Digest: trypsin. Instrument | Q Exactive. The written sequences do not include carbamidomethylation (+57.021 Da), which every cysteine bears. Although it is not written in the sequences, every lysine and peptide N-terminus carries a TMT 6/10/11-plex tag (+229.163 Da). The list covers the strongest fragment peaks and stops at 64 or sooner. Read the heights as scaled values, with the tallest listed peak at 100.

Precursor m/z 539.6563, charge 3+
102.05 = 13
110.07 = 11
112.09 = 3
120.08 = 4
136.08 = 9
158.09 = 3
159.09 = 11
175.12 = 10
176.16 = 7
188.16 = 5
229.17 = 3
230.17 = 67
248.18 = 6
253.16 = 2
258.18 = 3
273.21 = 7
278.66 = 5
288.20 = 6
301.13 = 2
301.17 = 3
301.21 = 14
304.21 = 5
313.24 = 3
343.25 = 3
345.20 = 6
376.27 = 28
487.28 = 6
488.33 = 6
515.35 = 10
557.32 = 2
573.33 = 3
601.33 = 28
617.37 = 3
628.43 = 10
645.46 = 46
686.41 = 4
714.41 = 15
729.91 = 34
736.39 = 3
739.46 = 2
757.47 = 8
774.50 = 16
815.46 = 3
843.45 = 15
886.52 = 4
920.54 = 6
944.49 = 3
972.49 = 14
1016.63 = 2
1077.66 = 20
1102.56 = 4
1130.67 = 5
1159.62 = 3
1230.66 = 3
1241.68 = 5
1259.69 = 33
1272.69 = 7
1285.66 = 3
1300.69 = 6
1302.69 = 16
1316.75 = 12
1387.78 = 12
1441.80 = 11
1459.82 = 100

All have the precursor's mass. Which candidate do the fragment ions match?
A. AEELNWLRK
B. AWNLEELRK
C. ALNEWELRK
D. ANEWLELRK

B (AWNLEELRK). The b and y ion matches total 6 for A, 13 for B, 8 for C and 8 for D.

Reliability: 99%
Labelled peaks: imm(E) at 102.05, imm(R-17) at 112.09, imm(W) at 159.09, intact tag at 230.17, y2-17^2+ at 258.18, a1 at 273.21, b1 at 301.21, y1 at 376.27, b2 at 487.28, y2-17 at 515.35, y7-17^2+ at 557.32, a3 at 573.33, b3 at 601.33, y3-17 at 628.43, y3 at 645.46, a4 at 686.41, b4 at 714.41, y4-17 at 757.47, y4 at 774.50, a5 at 815.46, b5 at 843.45, y5-17 at 886.52, a6 at 944.49, b6 at 972.49, y6 at 1016.63, y7 at 1130.67, b8 at 1241.68, y8 at 1316.75